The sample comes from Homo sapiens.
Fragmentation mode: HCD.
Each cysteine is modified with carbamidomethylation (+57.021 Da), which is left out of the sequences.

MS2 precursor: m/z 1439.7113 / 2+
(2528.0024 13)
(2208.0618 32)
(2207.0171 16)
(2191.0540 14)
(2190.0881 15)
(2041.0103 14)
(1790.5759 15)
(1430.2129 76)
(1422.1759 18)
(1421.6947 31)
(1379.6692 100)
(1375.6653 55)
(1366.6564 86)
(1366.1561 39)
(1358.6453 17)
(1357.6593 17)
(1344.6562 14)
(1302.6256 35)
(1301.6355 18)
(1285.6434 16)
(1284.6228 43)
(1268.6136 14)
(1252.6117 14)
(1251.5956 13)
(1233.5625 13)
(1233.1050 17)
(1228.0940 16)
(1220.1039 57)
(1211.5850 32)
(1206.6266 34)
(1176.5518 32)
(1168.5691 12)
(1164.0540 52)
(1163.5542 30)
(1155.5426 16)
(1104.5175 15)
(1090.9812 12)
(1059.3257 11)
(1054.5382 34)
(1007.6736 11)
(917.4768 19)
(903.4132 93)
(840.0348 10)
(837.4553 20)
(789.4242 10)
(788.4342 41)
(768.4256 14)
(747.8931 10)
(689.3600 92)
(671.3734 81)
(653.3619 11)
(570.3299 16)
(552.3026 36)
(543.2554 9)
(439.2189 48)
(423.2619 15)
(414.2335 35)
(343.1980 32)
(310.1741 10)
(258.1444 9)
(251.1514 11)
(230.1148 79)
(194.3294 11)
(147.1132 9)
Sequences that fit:
  (ac)-AWNKDRTQIAICPNNHEVHIYEK	probable
Protein's organism: Homo sapiens
Observed mass: 2877.408 Da
Fragment matches: 1379.6692 = y11, 689.3600 = y5, 1366.6564 = b22^2, 1164.0540 = b19^2, 439.2189 = y3, 788.4342 = y6, 552.3026 = y4, 414.2335 = int. TQIA, 1054.5382 = y8, 343.1980 = int. TQI, 1211.5850 = b20-H2O^2, 917.4768 = y7, 1357.6593 = b22-H2O^2, 1233.1050 = y20^2, 1155.5426 = b19-NH3^2, 2190.0881 = b18, 1168.5691 = y9, 147.1132 = y1, 543.2554 = int. HIYE, 258.1444 = y2-H2O